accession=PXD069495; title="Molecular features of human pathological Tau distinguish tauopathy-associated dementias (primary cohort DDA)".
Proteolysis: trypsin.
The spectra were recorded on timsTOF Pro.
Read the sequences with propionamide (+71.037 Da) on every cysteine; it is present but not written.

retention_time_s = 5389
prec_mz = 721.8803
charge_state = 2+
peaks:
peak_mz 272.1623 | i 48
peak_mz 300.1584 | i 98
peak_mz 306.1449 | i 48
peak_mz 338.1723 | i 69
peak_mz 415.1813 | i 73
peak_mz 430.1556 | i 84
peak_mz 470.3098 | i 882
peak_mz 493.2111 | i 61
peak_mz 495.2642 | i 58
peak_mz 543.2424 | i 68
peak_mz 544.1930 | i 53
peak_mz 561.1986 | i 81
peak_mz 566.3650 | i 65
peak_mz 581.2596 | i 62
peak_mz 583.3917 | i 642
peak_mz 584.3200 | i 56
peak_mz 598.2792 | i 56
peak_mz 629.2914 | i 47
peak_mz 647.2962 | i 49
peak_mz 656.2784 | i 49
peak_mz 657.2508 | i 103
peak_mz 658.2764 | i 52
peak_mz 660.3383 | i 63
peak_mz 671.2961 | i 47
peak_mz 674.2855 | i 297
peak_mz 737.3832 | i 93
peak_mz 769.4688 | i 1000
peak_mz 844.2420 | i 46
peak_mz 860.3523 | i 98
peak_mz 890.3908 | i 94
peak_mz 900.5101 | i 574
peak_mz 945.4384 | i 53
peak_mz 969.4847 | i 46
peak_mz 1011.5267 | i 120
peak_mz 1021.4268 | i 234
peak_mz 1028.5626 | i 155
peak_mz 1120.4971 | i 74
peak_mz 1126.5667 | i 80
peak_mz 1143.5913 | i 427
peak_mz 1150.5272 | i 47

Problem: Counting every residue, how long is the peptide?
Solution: A total of 12 residues.

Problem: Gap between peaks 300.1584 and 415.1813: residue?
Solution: For a gap of 115.0229, the match is aspartate (D), with residue mass 115.0269.

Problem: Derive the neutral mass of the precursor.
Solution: Multiplying (m/z − 1.00728) by 2 gives a neutral mass of 1441.746 Da.

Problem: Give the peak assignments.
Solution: 470.3098 y4+ | 583.3917 y5+ | 769.4688 y6+ | 900.5101 y7+ | 1028.5626 y8+ | 1143.5913 y9+ | 300.1584 b3+ | 415.1813 b4+ | 543.2424 b5+ | 674.2855 b6+ | 860.3523 b7+ | 566.3650 y5-NH3+ | 1011.5267 y8-NH3+ | 1126.5667 y9-NH3+ | 656.2784 b6-H2O+ | 657.2508 b6-NH3+ | 272.1623 a3+

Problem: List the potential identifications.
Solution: DAIDQMWLPVVR (0.99)

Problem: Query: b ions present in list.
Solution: b3, b4, b5, b6 and b7.